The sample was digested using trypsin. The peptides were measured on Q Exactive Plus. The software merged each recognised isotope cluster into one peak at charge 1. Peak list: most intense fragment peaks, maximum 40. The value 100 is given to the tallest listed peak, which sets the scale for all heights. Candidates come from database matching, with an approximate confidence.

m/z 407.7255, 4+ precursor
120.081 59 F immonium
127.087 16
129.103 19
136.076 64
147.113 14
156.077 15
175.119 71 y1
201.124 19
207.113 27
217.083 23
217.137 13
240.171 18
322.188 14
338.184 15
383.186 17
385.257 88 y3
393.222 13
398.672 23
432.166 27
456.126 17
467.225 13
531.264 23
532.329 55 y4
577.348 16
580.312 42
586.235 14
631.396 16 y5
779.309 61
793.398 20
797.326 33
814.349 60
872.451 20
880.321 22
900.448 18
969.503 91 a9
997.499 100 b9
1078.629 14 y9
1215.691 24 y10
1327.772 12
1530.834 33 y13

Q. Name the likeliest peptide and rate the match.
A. PSDLHRPGHVFPLR
Reliability: 99%
Lower-ranked matches: none found

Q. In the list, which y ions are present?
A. y1, y3, y4, y5, y9, y10 and y13.

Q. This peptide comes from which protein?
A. 3,4-dihydroxy-2-butanone 4-phosphate synthase (ribB, A0A7H8UCU2), residues 128 to 141.

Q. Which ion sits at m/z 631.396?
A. Peak m/z 631.396 -> y5: the last 5 residues (VFPLR), charge 1+.